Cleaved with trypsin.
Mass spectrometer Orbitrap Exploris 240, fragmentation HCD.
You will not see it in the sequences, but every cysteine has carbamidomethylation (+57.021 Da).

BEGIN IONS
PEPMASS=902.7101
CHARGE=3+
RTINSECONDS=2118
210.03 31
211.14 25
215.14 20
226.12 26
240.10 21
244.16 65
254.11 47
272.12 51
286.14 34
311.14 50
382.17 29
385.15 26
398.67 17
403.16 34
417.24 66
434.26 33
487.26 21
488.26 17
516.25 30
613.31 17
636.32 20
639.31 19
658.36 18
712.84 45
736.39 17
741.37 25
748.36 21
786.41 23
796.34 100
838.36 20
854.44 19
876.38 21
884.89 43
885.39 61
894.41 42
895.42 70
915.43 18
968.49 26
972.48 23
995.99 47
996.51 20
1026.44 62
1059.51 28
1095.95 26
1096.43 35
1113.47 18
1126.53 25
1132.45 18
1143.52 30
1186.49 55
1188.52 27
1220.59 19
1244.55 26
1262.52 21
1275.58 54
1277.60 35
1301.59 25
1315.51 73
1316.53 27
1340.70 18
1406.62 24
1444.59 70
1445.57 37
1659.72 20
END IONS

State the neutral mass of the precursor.
Subtract 1.00728 from the m/z and multiply the result by 3: 2705.108 Da.

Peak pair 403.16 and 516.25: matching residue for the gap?
With a residue mass of 113.08, leucine or isoleucine (L/I) matches the gap of 113.09.

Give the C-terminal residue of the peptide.
Residue: arginine (R).

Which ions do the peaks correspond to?
254.11 (b3-H2O); 272.12 (b3); 385.15 (b4-H2O); 398.67 (y6^2+); 403.16 (b4); 434.26 (y3); 516.25 (b5); 636.32 (y5); 796.34 (y6); 895.42 (y7); 1026.44 (y8); 1095.95 (y18^2+); 1132.45 (b11-NH3); 1186.49 (y9); 1244.55 (b12-H2O); 1315.51 (y10); 1444.59 (y11)

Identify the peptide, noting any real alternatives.
SPSMISNDSETLEECMVCSDMKR
Match confidence: near certain, 99%
Next best: none in contention

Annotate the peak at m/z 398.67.
m/z 398.67 is labelled y6^2+, which refers to the last 6 residues (CSDMKR), charge 2+.